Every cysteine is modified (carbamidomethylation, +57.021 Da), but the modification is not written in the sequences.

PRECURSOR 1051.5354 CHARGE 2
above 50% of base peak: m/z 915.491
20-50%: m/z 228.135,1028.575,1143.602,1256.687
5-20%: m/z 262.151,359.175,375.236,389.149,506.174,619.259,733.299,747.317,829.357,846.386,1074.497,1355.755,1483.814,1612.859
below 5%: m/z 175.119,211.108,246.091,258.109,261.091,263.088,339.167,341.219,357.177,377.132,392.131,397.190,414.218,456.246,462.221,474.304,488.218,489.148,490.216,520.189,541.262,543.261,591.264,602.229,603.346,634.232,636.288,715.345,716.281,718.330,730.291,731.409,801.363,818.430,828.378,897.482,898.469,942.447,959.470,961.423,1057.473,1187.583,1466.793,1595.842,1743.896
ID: INMMEQVLDIPSQEVISR [near certain, 99%]
PTMs: none
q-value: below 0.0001
Protein's organism: Photorhabdus laumondii
Measured neutral mass: 2101.056 Da
Ions assigned: 175.119 y1, 211.108 b2-NH3, 228.135 b2, 246.091 int. NM, 258.109 int. EQ, 261.091 int. ME, 262.151 y2, 263.088 int. MM, 339.167 int. EQV-H2O, 341.219 int. QVL, 357.177 int. EQV, 359.175 b3, 375.236 y3, 377.132 int. NMM, 389.149 int. MEQ, 392.131 int. MME, 456.246 int. QVLD, 462.221 a4, 474.304 y4, 488.218 int. MEQV, 490.216 b4, 506.174 int. NMME, 520.189 int. MMEQ, 541.262 int. PSQEV, 591.264 a5, 602.229 b5-NH3, 603.346 y5, 619.259 b5, 730.291 b6-NH3, 731.409 y6, 747.317 b6, 828.378 b7-H2O, 829.357 b7-NH3, 846.386 b7, 897.482 y8-H2O, 898.469 y8-NH3, 915.491 y8, 942.447 b8-NH3, 959.470 b8, 1028.575 y9, 1057.473 b9-NH3, 1074.497 b9, 1143.602 y10, 1187.583 b10, 1256.687 y11, 1355.755 y12, 1466.793 y13-NH3, 1483.814 y13, 1595.842 y14-NH3, 1612.859 y14, 1743.896 y15

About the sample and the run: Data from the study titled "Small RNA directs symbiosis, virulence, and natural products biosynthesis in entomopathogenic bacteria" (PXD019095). The origin of the sample is Photorhabdus laumondii. Protease used: trypsin. Instrument | Q Exactive.